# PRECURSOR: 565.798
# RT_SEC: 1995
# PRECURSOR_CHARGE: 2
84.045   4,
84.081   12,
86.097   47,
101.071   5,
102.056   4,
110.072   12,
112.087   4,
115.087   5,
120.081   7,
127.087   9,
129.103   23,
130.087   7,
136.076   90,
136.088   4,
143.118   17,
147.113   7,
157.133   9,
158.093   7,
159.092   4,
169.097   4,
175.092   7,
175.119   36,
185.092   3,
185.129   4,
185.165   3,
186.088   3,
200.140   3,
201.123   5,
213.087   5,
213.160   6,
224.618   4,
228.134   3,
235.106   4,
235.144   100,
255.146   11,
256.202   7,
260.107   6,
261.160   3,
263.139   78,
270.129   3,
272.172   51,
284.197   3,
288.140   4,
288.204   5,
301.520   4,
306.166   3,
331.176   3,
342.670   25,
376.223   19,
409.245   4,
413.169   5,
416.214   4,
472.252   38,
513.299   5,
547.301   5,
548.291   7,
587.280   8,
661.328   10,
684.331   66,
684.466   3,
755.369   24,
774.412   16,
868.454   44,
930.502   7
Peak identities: y_1 = 175.119, y_2 = 272.172, y_4 = 472.252, y_5 = 587.280, y_6 = 684.331, y_6^2+ = 342.670, y_7 = 755.369, y_8 = 868.454, b_2 = 263.139, b_3 = 376.223, y_1-NH3 = 158.093, y_2-NH3 = 255.146, a_2 = 235.144, int(LA-CO) = 157.133, int(AP) = 169.097, int(PD-CO) = 185.092, int(LA) = 185.129, int(VL-CO) = 185.165, int(PD) = 213.087, int(VL) = 213.160, int(VLA) = 284.197, int(PDAE) = 413.169, imm(E-H2O) = 84.045, imm(L/I) = 86.097, imm(E) = 102.056, imm(R-NH3) = 112.087, imm(Y) = 136.076
Candidate sequences:
1) YVLAPDAEPR 99%
Molecular formula: C51H79N13O16
Monoisotopic mass: 1129.5768 Da
Bond coverage: 7 of 9
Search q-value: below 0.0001
Species: Streptomyces peucetius
Observed mass: 1129.581 Da

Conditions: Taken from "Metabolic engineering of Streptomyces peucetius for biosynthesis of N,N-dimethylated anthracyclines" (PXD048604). Biological source: Streptomyces peucetius subsp. caesius. Proteins were proteolysed with trypsin. Instrument: Q Exactive HF; fragmentation: HCD.